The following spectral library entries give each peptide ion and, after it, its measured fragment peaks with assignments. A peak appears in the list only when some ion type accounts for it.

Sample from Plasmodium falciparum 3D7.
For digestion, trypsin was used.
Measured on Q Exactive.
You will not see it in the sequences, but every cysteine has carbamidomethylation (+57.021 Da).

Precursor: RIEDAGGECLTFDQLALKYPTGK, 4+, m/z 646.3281
-----
187.071: 17 (int(DA))
204.134: 22 (y2)
244.093: 28 (int(DQ))
249.123: 14 (b4-NH3^2)
305.182: 13 (y3)
384.224: 13 (y4-H2O)
391.161: 16 (int(FDQ))
402.234: 87 (y4)
514.262: 77 (b4)
565.297: 50 (y5)
642.320: 63 (b6)
671.345: 14 (a7)
693.392: 31 (y6)
699.341: 93 (b7)
800.388: 34 (a8)
806.475: 30 (y7)
828.383: 100 (b8)
877.512: 54 (y8)
960.419: 14 (a9)
988.413: 37 (b9)
990.597: 21 (y9)
1101.633: 16 (y10-NH3)
1233.682: 29 (y11)
1380.749: 22 (y12)
1481.797: 33 (y13)
-----
Estimated confidence: 0.99